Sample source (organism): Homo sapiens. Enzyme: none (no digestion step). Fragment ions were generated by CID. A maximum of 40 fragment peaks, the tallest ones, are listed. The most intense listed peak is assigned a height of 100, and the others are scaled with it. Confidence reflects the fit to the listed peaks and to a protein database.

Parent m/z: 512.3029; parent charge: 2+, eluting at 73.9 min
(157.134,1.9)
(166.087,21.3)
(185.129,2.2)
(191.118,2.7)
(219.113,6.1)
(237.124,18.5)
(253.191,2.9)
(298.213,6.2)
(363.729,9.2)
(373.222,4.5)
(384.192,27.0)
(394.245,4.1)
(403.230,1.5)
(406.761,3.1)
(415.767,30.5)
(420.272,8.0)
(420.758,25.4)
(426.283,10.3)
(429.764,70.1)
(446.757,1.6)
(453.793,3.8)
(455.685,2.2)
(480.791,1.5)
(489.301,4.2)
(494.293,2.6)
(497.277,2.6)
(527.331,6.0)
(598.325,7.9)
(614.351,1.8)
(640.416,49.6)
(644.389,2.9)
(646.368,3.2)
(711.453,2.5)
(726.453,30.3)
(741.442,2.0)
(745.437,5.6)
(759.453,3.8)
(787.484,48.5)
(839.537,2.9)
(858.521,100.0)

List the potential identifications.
{"GRIVTIFAF": 0.99}

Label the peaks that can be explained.
166.09 is y1, 237.12 is y2, 384.19 is y3, 497.28 is y4, 598.33 is y5, 426.28 is b4, 527.33 is b5, 640.42 is b6, 787.48 is b7, 394.25 is b7++, 858.52 is b8, 429.76 is b8++, 219.11 is y2-H2O, 420.76 is b8-H2O++

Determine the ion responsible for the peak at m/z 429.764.
m/z 429.764 is b8++: the first 8 residues (GRIVTIFA), charge 2+.